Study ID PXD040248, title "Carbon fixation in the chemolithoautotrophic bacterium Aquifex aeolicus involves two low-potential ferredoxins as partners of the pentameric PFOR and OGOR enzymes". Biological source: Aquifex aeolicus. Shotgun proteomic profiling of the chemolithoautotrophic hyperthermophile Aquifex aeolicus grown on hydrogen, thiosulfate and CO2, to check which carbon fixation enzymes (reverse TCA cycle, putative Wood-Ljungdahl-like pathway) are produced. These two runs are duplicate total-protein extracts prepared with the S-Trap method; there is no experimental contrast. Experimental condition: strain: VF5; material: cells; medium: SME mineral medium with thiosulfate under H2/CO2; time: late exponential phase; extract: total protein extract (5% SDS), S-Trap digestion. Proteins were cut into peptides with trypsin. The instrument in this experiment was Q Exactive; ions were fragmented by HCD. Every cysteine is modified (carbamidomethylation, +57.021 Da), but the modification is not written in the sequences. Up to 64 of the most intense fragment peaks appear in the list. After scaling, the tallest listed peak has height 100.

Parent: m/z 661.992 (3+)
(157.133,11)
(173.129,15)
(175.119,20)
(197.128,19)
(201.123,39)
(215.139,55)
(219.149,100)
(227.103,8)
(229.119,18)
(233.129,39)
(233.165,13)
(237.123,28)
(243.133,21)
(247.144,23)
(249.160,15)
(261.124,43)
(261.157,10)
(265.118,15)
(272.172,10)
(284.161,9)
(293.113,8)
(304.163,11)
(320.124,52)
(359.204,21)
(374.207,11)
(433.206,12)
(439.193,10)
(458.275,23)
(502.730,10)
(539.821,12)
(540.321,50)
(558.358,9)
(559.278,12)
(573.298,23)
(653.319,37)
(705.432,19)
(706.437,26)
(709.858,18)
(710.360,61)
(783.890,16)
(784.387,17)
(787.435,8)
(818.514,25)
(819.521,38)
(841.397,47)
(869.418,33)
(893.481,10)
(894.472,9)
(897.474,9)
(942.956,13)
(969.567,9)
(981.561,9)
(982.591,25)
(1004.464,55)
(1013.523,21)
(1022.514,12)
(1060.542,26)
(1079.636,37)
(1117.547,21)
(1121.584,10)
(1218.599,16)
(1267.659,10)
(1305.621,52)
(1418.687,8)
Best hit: VFGDFISTLYMHDVSPR (prob. 0.99)
Modified residues: none
Share of listed intensity explained: 55%
Bond coverage: 15 of 16
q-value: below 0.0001
Species: Aquifex aeolicus
Observed mass: 1982.954 Da
Labelled peaks:
| m/z | ion |
|---|---|
| 173.129 | int IS-CO |
| 175.119 | y1 |
| 197.128 | int TL-H2O |
| 201.123 | int IS |
| 215.139 | int TL |
| 219.149 | a2 |
| 247.144 | b2 |
| 272.172 | y2 |
| 284.161 | int VSP |
| 304.163 | b3 |
| 320.124 | int FGD |
| 359.204 | y3 |
| 433.206 | int GDFI |
| 439.193 | int HDVS |
| 458.275 | y4 |
| 502.730 | y8++ |
| 559.278 | y9++ |
| 573.298 | y5 |
| 653.319 | y11++ |
| 709.858 | y12++ |
| 710.360 | y6 |
| 841.397 | y7 |
| 869.418 | y15++ |
| 942.956 | y16++ |
| 1004.464 | y8 |
| 1117.547 | y9 |
| 1218.599 | y10 |
| 1305.621 | y11 |